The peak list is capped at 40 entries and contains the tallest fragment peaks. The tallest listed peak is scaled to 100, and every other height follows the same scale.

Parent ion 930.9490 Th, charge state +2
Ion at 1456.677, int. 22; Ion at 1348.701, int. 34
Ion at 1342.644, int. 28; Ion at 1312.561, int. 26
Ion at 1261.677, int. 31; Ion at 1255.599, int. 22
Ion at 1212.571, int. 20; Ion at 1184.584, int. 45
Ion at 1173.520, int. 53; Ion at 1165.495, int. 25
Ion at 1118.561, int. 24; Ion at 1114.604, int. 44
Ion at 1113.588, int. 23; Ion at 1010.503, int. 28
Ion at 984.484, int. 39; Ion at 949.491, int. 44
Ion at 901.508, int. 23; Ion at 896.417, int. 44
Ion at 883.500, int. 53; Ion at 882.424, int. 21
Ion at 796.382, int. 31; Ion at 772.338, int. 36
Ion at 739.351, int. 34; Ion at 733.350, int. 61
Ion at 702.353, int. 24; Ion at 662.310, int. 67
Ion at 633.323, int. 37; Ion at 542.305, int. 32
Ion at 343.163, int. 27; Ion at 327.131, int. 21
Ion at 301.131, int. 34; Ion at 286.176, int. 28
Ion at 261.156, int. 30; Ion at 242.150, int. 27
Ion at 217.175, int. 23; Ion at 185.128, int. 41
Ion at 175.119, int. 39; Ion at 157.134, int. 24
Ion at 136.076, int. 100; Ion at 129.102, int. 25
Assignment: AGLYNSASSTLYSGGLDGK, probability 90%
Modifications: none | Molecular formula: C80H125N21O30 | Error: -3.6 ppm | Cleavages seen: 8 of 18 | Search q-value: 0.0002 | Order not fixed by the main ion series: A1-L3, T10-L11, S13-K19
Ion assignments: {"y1-H2O+": 129.102, "imm(Y)": 136.076, "b3+": 242.150, "int GGLD": 343.163, "y7+": 633.323, "y8+": 796.382, "y10+": 1010.503, "y12+": 1184.584, "y13+": 1255.599, "y14+": 1342.644, "y15+": 1456.677}

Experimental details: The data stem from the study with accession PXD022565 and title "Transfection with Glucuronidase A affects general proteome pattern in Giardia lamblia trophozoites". organism=Giardia duodenalis assemblage B. Proteolytic enzyme: trypsin. Acquisition: HCD on Q Exactive HF.